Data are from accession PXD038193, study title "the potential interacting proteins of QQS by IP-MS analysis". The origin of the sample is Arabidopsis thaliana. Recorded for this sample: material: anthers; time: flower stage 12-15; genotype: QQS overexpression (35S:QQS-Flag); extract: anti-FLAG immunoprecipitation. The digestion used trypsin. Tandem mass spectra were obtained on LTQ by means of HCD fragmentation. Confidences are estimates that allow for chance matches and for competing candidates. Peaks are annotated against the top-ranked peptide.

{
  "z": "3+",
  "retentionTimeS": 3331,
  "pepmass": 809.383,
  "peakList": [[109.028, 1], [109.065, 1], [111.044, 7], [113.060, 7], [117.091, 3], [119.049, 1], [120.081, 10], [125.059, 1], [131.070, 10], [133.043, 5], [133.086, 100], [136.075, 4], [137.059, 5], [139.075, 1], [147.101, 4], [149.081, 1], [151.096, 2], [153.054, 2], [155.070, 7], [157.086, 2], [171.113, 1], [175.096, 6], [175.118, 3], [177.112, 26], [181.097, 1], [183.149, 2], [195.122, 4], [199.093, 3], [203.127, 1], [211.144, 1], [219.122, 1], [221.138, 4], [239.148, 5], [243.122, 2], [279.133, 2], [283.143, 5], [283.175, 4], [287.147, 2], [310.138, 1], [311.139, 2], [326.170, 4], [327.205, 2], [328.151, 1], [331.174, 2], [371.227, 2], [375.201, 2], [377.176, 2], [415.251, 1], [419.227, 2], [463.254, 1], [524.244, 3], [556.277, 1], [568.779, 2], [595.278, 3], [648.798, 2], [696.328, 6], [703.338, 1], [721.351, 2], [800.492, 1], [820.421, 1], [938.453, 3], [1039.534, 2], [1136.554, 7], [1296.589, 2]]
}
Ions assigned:
175.118 y1 +R
377.176 y3 +SD
524.244 y4 +F
595.278 y5 +A
696.328 y6 +T
938.453 y8 +EI
1136.554 y10 +PT
568.779 y10^2
1296.589 y11 +C[Carbamidomethyl]
648.798 y11^2
311.139 b2 +FY
283.143 a2
120.081 imm F
133.043 imm C(cam)
136.075 imm Y
Candidate: FYPLDFTFVC[Carbamidomethyl]PTEITAFSDR (0.90)
Modifications: carbamidomethylation on C10
Matched intensity: 19%
Peptide ends: one end was not made by the enzyme
Stretches of unproven order: F1-Y2, P3-V9, P11-T12, E13-I14, S18-D19